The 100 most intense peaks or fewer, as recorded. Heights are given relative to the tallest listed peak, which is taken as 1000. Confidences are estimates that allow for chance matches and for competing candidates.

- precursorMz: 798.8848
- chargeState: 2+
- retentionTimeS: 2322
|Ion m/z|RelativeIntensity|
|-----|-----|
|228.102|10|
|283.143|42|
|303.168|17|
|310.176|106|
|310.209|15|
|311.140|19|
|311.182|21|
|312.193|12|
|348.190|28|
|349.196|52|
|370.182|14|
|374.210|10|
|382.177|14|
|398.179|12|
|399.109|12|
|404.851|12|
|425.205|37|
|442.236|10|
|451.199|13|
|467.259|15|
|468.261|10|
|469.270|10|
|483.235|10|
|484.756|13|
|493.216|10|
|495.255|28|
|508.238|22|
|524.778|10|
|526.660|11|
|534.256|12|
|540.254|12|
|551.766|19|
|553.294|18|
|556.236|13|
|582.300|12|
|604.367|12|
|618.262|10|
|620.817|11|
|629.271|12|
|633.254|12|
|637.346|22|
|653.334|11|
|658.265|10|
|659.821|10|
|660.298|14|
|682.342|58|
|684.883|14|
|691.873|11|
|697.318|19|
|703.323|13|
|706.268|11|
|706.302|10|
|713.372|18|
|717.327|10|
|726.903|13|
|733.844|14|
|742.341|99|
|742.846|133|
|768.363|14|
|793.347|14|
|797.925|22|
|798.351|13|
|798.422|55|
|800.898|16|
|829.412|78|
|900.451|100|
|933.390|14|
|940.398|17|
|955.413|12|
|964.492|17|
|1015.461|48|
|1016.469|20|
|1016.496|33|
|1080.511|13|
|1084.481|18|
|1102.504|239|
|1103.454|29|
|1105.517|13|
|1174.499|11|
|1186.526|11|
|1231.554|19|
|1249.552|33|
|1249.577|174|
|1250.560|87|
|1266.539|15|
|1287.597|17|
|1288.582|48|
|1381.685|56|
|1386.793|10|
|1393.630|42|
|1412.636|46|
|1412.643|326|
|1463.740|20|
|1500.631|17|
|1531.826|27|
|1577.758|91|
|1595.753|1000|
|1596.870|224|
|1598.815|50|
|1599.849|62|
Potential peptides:
1. IAYFSDAFEKDYK (99%)
Molecular formula: C76H105N15O23 | Calculated mass: 1595.7508 Da | Error: +2.7 ppm | Share of listed intensity explained: 32% | Precursor neutral mass: 1595.755 Da | Stretches of unproven order: Y12-K13
Interpreted peaks: 310.176 = y2; 425.205 = y3; 553.294 = y4; 682.342 = y5; 829.412 = y6; 900.451 = y7; 1015.461 = y8; 508.238 = y8++; 1102.504 = y9; 551.766 = y9++; 1249.577 = y10; 1412.636 = y11; 742.341 = y12++; 348.190 = b3; 495.255 = b4; 582.300 = b5; 697.318 = b6; 768.363 = b7; 1287.597 = b11; 1084.481 = y9-H2O; 1231.554 = y10-H2O; 717.327 = b12-NH3++; 382.177 = internal-AYF; 311.182 = y2 isotope; 742.846 = y12++ isotope; 1016.469 = y8 isotope

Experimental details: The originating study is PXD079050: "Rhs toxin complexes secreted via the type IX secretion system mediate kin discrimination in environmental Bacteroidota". The sample was sourced from Chryseobacterium nematophagum. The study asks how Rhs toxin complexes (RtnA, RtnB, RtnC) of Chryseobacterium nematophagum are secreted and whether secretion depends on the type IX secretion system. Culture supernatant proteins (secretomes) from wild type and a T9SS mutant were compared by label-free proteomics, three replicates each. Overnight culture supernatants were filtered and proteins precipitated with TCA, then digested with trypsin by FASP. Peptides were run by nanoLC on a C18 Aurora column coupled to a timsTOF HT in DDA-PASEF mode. Conditions of this sample: material: culture supernatant (secreted proteins); genotype: wild type; time: overnight culture; extract: TCA precipitation. For digestion, trypsin was used. Measurements were performed with timsTOF HT as the instrument.